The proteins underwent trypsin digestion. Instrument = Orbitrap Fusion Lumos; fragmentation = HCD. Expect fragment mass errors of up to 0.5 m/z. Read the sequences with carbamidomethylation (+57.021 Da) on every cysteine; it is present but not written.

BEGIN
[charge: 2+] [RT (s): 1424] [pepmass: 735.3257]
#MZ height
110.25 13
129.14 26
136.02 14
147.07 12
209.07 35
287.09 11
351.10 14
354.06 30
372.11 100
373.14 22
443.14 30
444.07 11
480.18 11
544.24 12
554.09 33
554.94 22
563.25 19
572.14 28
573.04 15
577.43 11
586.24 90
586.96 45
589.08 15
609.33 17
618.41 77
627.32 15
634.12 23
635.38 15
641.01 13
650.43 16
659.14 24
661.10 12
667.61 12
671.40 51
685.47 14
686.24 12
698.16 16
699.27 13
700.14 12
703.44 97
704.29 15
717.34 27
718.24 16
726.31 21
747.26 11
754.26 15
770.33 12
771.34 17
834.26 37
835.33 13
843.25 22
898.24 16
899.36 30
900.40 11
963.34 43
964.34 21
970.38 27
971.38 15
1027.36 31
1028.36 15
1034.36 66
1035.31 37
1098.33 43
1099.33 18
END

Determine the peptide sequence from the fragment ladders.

The precursor's neutral mass is 1468.637 Da, given m/z 735.3257 and charge 2+.

From the C-terminus, the y series, with water plus one proton (19.018) as its origin:
y1 147.07: +128.05 = K/Q
y3 351.10: +204.03 = a gap, perhaps F + G, or G + M(+15.99)
y4 480.18: +129.08 = E
y6 698.16: +217.98 = a gap, perhaps A + F, or A + M(+15.99), or M + S
y8 898.24: +200.08 = a gap, perhaps A + E, or L/I + S, or T + V
y9 1027.36: +129.12 = E
y10 1098.33: +70.97 = A
Gap from the last y ion to MH+: 371.31 = a gap, not read here

Take a proton (1.007) as the start and read the b series from the N-terminus:
b 372.11: +371.10 = a gap, not read here
b 443.14: +71.03 = A
b 572.14: +129.00 = E
b 659.14: +87.00 = S
b 843.25: +184.11 = a gap, perhaps A + L/I, or P + S

The complement of y 698.16 lies 113.35 from b 659.14: L/I
The complement of y 698.16 lies 70.76 from b 843.25: A
The complement of y 480.18 lies 147.22 from b 843.25: tentatively F, or M(+15.99)

Partial sequence: {371.10}AESLA{147.22}E{204.03}(K/Q). I and L are not distinguished.

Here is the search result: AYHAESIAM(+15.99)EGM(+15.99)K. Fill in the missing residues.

Gap 371.10 -> AYH (371.159)
Gap 147.22 -> M(+15.99) (147.035)
Gap 204.03 -> GM(+15.99) (204.057)
Whole peptide: calculated 1468.633 Da, measured 1468.637.

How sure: 0.99
Peak assignments:
136.02,imm Y
147.07,y1
351.10,y3
354.06,b3-H2O
372.11,b3
373.14,b3 M+1
443.14,b4
444.07,b4 M+1
480.18,y4
544.24,a5
554.09,b5-H2O
572.14,b5
618.41,y11++
659.14,b6
698.16,y6
726.31,precursor-H2O++
754.26,b7-H2O
843.25,b8
898.24,y8
1027.36,y9
1028.36,y9 M+1
1098.33,y10
1099.33,y10 M+1